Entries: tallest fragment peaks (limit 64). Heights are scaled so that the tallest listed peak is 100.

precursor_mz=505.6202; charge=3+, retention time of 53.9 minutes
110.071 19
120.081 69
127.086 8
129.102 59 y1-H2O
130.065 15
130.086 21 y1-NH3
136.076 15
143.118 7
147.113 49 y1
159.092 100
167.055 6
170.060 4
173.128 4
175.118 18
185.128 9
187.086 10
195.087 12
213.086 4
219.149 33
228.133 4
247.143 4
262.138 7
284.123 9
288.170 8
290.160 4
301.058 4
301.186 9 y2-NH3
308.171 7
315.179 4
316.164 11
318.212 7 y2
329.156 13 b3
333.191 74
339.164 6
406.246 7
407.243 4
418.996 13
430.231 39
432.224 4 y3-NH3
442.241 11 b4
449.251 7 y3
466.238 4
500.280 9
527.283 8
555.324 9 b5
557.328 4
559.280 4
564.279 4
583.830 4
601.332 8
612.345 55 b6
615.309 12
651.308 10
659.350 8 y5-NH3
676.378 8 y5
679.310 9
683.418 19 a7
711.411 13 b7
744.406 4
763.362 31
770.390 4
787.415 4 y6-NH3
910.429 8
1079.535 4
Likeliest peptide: GRDLIGVQNLMK[Carbamyl]K
Est. probability: 0.90
Chemical formula: C64H115N21O19S
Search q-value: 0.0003

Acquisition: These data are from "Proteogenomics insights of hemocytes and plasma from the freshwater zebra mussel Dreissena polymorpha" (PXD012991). The sample under study is from Dreissena polymorpha. The enzyme used for digestion was trypsin. Tandem mass spectra were obtained on Q Exactive.